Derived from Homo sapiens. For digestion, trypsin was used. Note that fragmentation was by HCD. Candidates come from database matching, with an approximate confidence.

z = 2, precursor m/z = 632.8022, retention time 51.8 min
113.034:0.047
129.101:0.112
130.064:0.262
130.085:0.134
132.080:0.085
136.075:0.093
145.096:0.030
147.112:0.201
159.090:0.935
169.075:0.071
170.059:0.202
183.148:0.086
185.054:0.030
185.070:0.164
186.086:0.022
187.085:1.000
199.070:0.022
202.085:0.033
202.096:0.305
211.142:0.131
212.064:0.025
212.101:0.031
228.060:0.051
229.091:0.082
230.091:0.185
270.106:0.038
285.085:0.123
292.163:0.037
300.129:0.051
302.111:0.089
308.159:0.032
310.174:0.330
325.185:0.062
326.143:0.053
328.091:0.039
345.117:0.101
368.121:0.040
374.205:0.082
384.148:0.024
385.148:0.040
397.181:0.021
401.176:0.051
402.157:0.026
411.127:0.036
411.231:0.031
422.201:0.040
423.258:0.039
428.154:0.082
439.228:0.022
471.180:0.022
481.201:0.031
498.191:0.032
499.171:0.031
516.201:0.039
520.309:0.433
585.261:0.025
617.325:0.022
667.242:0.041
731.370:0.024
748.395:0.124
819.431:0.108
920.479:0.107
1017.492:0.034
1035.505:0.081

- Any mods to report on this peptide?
  Yep: carbamylation on the N-terminus.

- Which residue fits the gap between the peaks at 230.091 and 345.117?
  A residue mass of 115.027, that of aspartate (D), matches the observed gap of 115.026.

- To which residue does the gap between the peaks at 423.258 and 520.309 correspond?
  A residue mass of 97.053, that of proline (P), matches the observed gap of 97.051.

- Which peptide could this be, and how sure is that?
  [Carbamyl]-WDTANNPLYK
Certainty: secure

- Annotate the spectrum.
  y1+	147.112
y2+	310.174
y3+	423.258
y4+	520.309
y6+	748.395
y7+	819.431
y8+	920.479
y9+	1035.505
b1+	230.091
b2+	345.117
y1-H2O+	129.101
y1-NH3+	130.085
y2-H2O+	292.163
y5-NH3+	617.325
y6-NH3+	731.370
y9-H2O+	1017.492
b3-H2O+	428.154
a1+	202.096
internal PL-CO	183.148
internal AN	186.086
internal PL	211.142
internal NP	212.101
internal NN	229.091
internal ANN	300.129
internal NPL	325.185
internal NNP	326.143
internal PLY	374.205
internal ANNP	397.181
internal TANN	401.176
internal DTAN	402.157
internal NNPL	439.228
immonium Y	136.075
immonium W	159.090

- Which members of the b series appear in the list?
  b1 and b2.

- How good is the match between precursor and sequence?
  The calculated m/z is 632.8015, so the error is +1.1 ppm.

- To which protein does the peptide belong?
  Integrin beta-3 (ITGB3, P05106), residues 765 to 774.